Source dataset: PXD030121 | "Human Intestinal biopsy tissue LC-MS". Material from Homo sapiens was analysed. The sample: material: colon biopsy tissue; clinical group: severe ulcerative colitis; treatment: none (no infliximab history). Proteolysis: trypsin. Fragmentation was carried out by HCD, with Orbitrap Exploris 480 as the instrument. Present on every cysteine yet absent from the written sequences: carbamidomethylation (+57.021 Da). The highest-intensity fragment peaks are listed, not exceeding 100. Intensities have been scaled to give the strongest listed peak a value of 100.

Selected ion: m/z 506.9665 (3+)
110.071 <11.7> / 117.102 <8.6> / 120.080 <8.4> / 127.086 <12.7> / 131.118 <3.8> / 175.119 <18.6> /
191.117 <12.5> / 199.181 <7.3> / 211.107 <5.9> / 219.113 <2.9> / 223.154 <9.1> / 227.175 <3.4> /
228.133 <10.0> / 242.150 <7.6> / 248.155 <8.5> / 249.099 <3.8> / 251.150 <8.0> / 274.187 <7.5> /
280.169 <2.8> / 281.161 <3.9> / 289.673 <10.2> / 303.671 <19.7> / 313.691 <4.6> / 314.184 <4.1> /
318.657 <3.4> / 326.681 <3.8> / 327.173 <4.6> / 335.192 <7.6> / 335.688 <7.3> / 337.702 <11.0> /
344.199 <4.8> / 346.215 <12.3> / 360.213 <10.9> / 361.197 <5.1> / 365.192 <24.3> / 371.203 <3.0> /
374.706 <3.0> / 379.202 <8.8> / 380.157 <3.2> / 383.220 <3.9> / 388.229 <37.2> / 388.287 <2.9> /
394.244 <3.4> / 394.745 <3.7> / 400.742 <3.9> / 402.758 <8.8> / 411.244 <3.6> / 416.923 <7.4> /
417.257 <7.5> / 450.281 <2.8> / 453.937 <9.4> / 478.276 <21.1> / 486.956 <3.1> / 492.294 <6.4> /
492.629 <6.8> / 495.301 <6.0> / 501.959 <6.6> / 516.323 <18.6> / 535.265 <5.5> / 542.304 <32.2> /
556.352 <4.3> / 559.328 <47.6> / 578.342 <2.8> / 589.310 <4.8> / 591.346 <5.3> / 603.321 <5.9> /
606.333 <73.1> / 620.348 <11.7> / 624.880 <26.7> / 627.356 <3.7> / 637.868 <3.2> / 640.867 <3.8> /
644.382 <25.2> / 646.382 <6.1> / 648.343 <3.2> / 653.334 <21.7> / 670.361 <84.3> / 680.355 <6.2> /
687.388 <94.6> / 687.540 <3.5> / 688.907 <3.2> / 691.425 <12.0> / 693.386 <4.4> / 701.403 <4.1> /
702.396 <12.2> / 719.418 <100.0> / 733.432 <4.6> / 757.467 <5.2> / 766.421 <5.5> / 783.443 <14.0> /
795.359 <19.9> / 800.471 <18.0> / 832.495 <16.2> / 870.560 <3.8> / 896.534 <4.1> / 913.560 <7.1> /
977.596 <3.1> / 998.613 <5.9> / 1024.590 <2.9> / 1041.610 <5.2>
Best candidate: VQHIQLLQK(carb)NVR
Assignment confidence: 90%
Elemental formula: C66H115N23O18 | Precursor mass error: -0.9 ppm | Cleavages seen: 10 of 11 | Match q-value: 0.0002 | From protein: Fibrinogen alpha chain (FGA, P02671) | Position in protein: 149-160 | Precursor neutral mass: 1517.878 Da | Residues whose order the peaks leave open: V1-Q2
Assigned peaks:
719.42 → b6
687.39 → y5
670.36 → y5-NH3
606.33 → b5
559.33 → y4
388.23 → y3
542.30 → y4-NH3
365.19 → b3
478.28 → b4
303.67 → b5(2+)
175.12 → y1
800.47 → y6
832.50 → b7
783.44 → y6-NH3
702.40 → b6-NH3
691.43 → a6
110.07 → H immonium
360.21 → b6(2+)
228.13 → b2
223.15 → int(HI-CO)
251.15 → int(HI)
242.15 → int(IQ)
274.19 → y2
335.69 → y5-NH3(2+)
199.18 → int(LL-CO)
913.56 → y7
492.29 → int(HIQL)
646.38 → y10(2+)
211.11 → b2-NH3
1041.61 → y8
589.31 → b5-NH3
344.20 → y5(2+)
701.40 → b6-H2O
896.53 → y7-NH3
400.74 → y6(2+)
227.18 → int(LL)
637.87 → y10-NH3(2+)
371.20 → y3-NH3
1024.59 → y8-NH3
450.28 → a4
578.34 → a5
280.17 → y4(2+)